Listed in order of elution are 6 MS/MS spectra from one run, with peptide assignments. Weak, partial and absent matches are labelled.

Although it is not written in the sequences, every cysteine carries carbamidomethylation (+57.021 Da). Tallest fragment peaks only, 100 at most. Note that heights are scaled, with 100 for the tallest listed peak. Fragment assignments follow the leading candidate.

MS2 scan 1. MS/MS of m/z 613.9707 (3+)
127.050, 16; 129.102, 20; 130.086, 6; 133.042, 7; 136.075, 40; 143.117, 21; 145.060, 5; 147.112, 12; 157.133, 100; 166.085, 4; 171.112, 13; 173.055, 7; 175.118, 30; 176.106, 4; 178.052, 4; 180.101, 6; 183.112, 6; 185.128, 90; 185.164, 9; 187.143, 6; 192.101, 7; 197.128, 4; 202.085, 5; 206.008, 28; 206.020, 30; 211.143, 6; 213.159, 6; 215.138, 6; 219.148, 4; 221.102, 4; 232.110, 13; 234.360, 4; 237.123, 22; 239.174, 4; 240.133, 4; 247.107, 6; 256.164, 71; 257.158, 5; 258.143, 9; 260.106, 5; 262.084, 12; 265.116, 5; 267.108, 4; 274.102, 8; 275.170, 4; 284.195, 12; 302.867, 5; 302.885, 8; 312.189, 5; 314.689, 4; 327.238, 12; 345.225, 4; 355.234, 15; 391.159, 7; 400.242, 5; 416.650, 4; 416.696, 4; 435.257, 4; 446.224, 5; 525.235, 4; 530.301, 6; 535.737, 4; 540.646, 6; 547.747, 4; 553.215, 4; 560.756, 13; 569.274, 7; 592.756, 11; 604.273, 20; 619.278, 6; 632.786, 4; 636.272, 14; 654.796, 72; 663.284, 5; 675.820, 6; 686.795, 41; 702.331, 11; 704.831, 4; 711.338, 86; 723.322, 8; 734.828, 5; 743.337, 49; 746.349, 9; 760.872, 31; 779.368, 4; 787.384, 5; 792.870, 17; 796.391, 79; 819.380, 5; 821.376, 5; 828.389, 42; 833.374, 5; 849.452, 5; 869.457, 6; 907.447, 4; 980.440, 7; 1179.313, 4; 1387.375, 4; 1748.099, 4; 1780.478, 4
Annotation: a2+ (157.133), y1+ (175.118), b2+ (185.128), b3+ (256.164), y2-NH3+ (257.158), IAV internal (284.195), a4+ (327.238), y3+ (345.225), b4+ (355.234), y5+ (530.301), y10++ (535.737), y12-CH4SO++ (560.756), y12++ (592.756), y13-CH4SO++ (604.273), y13++ (636.272), y14-CH4SO++ (654.796), y14++ (686.795), y15-CH4SO++ (711.338), y15-NH3++ (734.828), y15++ (743.337), y16-CH4SO++ (760.872), y16++ (792.870), y17-CH4SO++ (796.391), y17-H2O++ (819.380), y17++ (828.389), y9-CH4SO+ (869.457), b10+ (907.447)
Best hit: AIAVLTSGGDAQGM(ox)NAAVR and a sodium ion in place of a proton (+21.982 Da), position not fixed by the fragments (90%)

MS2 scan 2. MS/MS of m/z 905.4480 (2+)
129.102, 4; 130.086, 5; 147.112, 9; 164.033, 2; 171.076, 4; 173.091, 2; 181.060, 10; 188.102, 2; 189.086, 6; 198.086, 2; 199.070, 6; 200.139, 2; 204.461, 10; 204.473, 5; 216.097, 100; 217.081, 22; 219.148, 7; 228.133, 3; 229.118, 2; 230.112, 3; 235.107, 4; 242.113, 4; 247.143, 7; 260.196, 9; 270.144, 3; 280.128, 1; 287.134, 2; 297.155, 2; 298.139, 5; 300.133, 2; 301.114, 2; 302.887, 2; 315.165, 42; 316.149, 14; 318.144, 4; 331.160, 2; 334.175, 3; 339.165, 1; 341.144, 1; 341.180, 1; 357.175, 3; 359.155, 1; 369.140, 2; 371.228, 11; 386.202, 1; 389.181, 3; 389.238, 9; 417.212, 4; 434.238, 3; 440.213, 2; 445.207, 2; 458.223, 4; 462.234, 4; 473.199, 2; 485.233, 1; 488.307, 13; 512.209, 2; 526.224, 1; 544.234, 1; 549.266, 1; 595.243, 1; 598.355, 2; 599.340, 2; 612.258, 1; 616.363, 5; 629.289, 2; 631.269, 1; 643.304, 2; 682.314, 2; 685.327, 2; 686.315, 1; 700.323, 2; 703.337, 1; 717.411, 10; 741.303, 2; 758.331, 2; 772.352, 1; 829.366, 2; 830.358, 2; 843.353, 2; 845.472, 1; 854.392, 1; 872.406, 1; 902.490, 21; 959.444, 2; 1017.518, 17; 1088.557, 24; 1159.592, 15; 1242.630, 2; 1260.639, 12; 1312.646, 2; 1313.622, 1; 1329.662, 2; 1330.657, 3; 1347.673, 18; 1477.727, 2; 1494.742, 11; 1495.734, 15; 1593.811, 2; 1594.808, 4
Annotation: y1-H2O+ (129.102), y1-NH3+ (130.086), y1+ (147.112), ST-H2O internal (171.076), TA internal (173.091), a2+ (188.102), ST internal (189.086), b2-H2O+ (198.086), b2-NH3+ (199.070), QV-CO internal (200.139), b2+ (216.097), VF-CO internal (219.148), QV internal (228.133), VE internal (229.118), QT internal (230.112), FS internal (235.107), VF internal (247.143), y2+ (260.196), GQT internal (287.134), b3-H2O+ (297.155), b3-NH3+ (298.139), DGQ internal (301.114), b3+ (315.165), STAA internal (331.160), VFS internal (334.175), QVE-H2O internal (339.165), QVE internal (357.175), TAAD internal (359.155), y3-H2O+ (371.228), y3+ (389.238), a4+ (434.238), b4-NH3+ (445.207), TQVE internal (458.223), b4+ (462.234), y4+ (488.307), b5+ (549.266), y5-H2O+ (598.355), y5-NH3+ (599.340), y5+ (616.363), b7-H2O+ (703.337), y6+ (717.411), y7+ (845.472), y8+ (902.490), y9+ (1017.518), y10+ (1088.557), y11+ (1159.592), y12-H2O+ (1242.630), y12+ (1260.639), y13-H2O+ (1329.662), y13-NH3+ (1330.657), y13+ (1347.673), y14+ (1494.742), y14+ isotope (1495.734), y15+ (1593.811), y15+ isotope (1594.808)
Best hit: SQVFSTAADGQTQVEIK via the M+1 peak (90%)

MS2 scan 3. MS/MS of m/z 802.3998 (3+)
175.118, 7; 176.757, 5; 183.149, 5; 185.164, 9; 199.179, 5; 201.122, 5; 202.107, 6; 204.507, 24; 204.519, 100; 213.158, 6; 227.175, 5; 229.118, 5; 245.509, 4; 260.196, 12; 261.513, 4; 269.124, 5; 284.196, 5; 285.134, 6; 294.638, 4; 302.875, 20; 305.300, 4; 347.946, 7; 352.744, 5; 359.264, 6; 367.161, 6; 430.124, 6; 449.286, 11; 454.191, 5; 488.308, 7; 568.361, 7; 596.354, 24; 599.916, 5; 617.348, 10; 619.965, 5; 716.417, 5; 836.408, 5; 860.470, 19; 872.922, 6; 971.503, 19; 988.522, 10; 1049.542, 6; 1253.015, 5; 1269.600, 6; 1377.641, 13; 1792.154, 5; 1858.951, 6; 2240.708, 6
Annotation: a2+ (185.164), b2+ (213.158), y2+ (260.196), y3+ (359.264), PPGD internal (367.161), b4+ (449.286), PPGDS internal (454.191), y4+ (488.308), a5+ (568.361), b5+ (596.354), y5+ (617.348), y6+ (716.417), y8+ (860.470), y9-NH3+ (971.503), y9+ (988.522), b10+ (1049.542)
Best hit: VLVHFPPGDSYGM(ox)QGSVEEVLK via the M+1 peak (75%); VLVHFPP(ox)GDSYGMQGSVEEVLK via the M+1 peak (25%)
The site of the modification is ambiguous.

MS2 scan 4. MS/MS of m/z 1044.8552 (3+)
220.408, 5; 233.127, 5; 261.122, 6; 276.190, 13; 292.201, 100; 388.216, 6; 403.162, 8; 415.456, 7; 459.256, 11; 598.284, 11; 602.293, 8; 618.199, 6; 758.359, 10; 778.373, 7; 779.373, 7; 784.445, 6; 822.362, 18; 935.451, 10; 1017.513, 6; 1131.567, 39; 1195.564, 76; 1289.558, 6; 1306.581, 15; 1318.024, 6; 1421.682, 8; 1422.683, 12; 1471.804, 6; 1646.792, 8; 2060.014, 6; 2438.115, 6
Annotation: nothing assigned
Best hit: no reliable match

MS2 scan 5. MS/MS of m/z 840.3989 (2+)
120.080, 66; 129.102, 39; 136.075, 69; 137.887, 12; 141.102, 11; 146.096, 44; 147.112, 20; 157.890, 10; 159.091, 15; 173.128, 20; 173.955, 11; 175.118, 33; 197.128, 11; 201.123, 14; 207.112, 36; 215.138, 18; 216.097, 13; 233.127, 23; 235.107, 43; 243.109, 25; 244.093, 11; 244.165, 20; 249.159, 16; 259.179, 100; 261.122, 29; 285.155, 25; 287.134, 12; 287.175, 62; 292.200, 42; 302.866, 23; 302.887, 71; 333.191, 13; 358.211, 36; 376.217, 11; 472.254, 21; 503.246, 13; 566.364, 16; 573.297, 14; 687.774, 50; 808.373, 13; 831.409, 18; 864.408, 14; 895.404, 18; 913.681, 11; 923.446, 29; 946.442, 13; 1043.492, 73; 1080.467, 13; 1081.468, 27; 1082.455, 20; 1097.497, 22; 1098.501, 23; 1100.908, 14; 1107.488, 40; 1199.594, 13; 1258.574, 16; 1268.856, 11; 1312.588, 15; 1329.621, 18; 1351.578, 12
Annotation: immonium F (120.080), y1+ (175.118), a2+ (259.179), ANT internal (287.134), b2+ (287.175), b3+ (358.211), b4+ (472.254), b5+ (573.297), y7+ (808.373), y8-CH4SO+ (831.409), y8+ (895.404), y9-CH4SO+ (946.442), y10-CH4SO+ (1043.492), y10+ (1107.488), y12-CH4SO+ (1258.574), y13-CH4SO+ (1329.621)
Best hit: (+26)-IFANTPDSGCVLGM(ox)R (90%)

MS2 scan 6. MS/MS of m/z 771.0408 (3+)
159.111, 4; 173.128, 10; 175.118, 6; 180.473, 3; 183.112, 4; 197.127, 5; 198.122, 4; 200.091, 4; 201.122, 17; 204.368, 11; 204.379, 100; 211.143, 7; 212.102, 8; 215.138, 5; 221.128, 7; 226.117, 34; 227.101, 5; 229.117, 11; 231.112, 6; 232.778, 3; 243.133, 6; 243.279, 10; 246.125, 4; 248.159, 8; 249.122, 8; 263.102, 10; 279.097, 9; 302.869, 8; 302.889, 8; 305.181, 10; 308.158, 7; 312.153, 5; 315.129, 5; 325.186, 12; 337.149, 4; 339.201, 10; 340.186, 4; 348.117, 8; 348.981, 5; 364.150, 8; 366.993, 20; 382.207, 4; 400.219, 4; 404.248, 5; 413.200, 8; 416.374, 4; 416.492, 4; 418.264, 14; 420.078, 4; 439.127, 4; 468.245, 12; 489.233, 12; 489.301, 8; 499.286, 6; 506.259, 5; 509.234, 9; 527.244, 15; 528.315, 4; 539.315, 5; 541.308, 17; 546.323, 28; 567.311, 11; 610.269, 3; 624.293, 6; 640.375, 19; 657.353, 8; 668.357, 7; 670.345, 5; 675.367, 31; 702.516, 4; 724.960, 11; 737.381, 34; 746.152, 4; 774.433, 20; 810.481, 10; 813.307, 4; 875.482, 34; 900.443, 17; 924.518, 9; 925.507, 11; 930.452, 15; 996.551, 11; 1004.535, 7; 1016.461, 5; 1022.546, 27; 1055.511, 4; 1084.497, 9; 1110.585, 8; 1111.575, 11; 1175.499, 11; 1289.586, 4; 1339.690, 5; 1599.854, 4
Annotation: y4-NH3++ (201.122), b2+ (212.102), y2+ (248.159), b3-NH3+ (308.158), EGAG internal (315.129), b3+ (325.186), PLSD internal (413.200), y4+ (418.264), YDC internal (439.127), DPLY internal (489.233), y5+ (489.301), b5-H2O+ (509.234), b5+ (527.244), y6-H2O+ (528.315), y6+ (546.323), b6+ (624.293), y7-H2O+ (657.353), y7+ (675.367), b7+ (737.381), y8+ (774.433), y9+ (875.482), b8+ (900.443), y10-H2O+ (1004.535), y10+ (1022.546), b10+ (1175.499)
Best hit: NPLSDPLYDCIFTVEGAGLTK via the M+1 peak (50%)

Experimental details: The sample material stems from Mus musculus. The sample: treatment: anti-DBT antibody pull-down. Digest: trypsin. Spectra were acquired by HCD fragmentation; the instrument was Q Exactive.